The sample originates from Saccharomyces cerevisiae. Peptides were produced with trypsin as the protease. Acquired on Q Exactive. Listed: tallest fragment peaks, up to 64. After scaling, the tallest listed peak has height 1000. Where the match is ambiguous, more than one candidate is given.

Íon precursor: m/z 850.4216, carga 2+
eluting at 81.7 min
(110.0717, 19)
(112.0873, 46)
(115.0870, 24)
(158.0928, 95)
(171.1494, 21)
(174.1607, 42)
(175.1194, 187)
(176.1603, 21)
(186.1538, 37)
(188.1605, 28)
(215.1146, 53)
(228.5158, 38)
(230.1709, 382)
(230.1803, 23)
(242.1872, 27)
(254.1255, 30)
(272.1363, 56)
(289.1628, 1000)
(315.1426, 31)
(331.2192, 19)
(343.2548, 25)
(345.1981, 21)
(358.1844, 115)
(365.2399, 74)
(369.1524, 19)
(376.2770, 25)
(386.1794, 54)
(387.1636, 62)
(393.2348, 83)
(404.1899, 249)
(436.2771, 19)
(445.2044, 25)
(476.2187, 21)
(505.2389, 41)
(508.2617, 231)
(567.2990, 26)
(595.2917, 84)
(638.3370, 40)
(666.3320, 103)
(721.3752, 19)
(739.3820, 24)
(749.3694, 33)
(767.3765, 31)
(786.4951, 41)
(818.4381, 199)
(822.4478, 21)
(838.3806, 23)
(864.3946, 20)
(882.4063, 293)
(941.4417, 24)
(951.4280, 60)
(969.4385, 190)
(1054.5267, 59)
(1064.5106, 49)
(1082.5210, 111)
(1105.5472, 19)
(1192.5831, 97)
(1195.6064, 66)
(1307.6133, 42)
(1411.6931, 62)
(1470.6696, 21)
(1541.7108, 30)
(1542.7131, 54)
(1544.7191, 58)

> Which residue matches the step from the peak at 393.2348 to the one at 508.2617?
A gap of 115.0269 fits aspartate (D), residue mass 115.0269.

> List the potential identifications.
(+229.16)-YDSATDSLLTN(+0.98)GGR
Conf.: 99%

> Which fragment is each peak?
289.16 → y3
230.17 → whole tag
882.41 → b6
404.19 → y4
508.26 → b2
818.44 → y8
969.44 → b7
175.12 → y1
1082.52 → b8
666.33 → b4
1192.58 → y12
158.09 → y1-NH3
595.29 → b3
393.23 → b1
365.24 → a1
1195.61 → b9
387.16 → y4-NH3
1411.69 → b11
951.43 → b7-H2O
1054.53 → a8
272.14 → y3-NH3
386.18 → y4-H2O
215.11 → y2-NH3
1064.51 → b8-H2O
112.09 → immonium R-NH3
1307.61 → y13
505.24 → y5
638.34 → a4
749.37 → b5-H2O
767.38 → b5
567.30 → a3
941.44 → a7
739.38 → a5
864.39 → b6-H2O
1105.55 → y11

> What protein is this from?
Bifunctional purine biosynthetic protein ADE5,7 (ADE57, P07244), residues 386 to 399.

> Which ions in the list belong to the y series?
y1, y3, y4, y5, y8, y11, y12 and y13.

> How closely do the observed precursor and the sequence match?
That is an error of +1.4 ppm, since the calculated m/z is 850.4205.